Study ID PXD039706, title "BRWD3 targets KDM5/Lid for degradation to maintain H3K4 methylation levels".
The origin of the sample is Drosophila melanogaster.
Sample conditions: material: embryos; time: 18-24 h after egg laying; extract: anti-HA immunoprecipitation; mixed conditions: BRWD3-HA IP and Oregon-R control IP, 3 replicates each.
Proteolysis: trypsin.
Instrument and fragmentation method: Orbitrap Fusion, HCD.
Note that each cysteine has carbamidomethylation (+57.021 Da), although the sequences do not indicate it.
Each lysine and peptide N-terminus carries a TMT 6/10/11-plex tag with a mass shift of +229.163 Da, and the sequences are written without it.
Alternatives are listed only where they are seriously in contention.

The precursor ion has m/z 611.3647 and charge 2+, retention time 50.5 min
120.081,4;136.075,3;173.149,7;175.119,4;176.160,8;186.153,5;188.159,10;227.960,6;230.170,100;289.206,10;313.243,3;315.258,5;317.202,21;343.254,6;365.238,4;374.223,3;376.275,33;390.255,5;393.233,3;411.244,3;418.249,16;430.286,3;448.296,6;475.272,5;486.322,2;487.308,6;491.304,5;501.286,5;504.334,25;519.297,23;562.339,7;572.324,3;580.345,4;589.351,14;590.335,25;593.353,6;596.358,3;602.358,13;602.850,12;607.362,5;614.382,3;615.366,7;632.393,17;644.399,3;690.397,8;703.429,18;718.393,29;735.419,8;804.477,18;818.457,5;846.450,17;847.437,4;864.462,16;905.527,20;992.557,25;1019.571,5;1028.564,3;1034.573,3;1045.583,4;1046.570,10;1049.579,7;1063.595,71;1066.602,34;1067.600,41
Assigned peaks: y1 +K = 376.275, y2 +Q = 504.334, y3 +Q = 632.393, y4 +A = 703.429, y5 +T = 804.477, y6 +T = 905.527, b1 +S = 317.202, b2 +T = 418.249, b3 +T = 519.297, b4 +A = 590.335, b5 +Q = 718.393, b6 +Q = 846.450, y2-18 = 486.322, y2-17 = 487.308, y3-18 = 614.382, y3-17 = 615.366, b3-18 = 501.286, b4-18 = 572.324, a1 = 289.206, a2 = 390.255, a3 = 491.304, a4 = 562.339, a5 = 690.397, a6 = 818.457, p-18^2 = 602.358, p-17^2 = 602.850, whole tag = 230.170
Proposed peptide: STTAQQK
Probability: 99%
Modified residues: only the fixed ones; Explained intensity: 56%; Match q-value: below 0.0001; Protein's organism: Drosophila melanogaster; Measured neutral mass: 1220.715 Da; Residues the ladder does not order: none